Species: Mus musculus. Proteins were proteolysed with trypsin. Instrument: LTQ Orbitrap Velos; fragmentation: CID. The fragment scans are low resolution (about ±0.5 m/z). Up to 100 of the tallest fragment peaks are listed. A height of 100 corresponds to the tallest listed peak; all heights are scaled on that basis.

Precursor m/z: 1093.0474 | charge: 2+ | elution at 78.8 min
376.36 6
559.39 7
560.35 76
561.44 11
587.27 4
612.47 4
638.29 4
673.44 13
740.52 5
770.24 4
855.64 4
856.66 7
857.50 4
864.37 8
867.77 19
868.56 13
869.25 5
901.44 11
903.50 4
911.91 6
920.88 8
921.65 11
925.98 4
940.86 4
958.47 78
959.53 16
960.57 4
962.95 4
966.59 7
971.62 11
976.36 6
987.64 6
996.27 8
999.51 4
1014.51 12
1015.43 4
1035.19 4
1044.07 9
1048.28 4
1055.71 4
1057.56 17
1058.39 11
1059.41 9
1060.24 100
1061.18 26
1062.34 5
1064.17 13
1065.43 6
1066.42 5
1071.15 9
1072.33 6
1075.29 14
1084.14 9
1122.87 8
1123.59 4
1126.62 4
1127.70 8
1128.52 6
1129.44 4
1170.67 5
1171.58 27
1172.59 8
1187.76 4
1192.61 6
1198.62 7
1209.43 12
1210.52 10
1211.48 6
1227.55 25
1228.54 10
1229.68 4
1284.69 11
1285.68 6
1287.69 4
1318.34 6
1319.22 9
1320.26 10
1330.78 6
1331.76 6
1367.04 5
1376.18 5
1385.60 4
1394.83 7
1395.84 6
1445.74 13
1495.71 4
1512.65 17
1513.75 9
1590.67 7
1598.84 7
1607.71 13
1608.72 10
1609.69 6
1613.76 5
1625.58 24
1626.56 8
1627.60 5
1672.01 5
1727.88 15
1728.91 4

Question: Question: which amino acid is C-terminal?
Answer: That is lysine (K).

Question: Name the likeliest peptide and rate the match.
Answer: NETLGGTC(+125.05)LNVGC(+125.05)IPSK(+229.16) (very high)

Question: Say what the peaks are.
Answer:
958.47 y6
560.35 y3
1171.58 y8
1227.55 b11
1625.58 b14
1512.65 b13
1057.56 y7
959.53 y6 isotope
1727.88 y13
1607.71 b14-H2O
673.44 y4
1014.51 b9
971.62 y15++
561.44 y3 isotope
901.44 y5
1284.69 y9
1058.39 y7 isotope
1228.54 b11 isotope
1513.75 b13 isotope
1084.14 precursor-H2O++
1626.56 b14 isotope
864.37 y13++
1172.59 y8 isotope
1128.52 b10
1285.68 y9 isotope
376.36 y1
1613.76 y11
1728.91 y13 isotope
1129.44 b10 isotope
1015.43 b9 isotope

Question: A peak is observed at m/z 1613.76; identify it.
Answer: It is y11 at m/z 1613.76: the last 11 residues (TCLNVGCIPSK), charge 1+.

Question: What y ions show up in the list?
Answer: y1, y3, y4, y5, y6, y7, y8, y9, y11, y13 and y15.

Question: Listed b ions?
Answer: b9, b10, b11, b13 and b14.

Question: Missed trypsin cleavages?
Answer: It has none.